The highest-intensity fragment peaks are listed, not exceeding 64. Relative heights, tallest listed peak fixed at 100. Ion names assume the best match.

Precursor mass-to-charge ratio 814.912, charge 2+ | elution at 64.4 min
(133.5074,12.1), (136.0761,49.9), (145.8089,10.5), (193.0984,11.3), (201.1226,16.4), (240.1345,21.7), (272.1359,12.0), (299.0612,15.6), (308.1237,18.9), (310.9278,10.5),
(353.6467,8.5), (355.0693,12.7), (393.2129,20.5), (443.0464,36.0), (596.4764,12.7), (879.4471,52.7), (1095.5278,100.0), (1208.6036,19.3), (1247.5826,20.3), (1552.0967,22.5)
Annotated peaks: 136.0761 is immonium Y, 201.1226 is b2, 240.1345 is b3-H2O, 272.1359 is y2-NH3, 308.1237 is internal SGY, 879.4471 is y8, 1095.5278 is y10, 1208.6036 is y11
Candidates:
- ISGYISEGAMAFLNR | very likely, 90%
Modifications: none; Chemical formula: C72H113N19O22S; Share of listed intensity explained: 60%; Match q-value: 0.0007; Neutral mass: 1627.809 Da; Order not shown by the fragments: I1-S2, G3-Y4, S6-E7, G8-R15

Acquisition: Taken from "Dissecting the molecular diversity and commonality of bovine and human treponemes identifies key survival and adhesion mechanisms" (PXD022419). Recorded for this sample: material: cell pellet. Digestion was done with trypsin. Spectra from Q Exactive.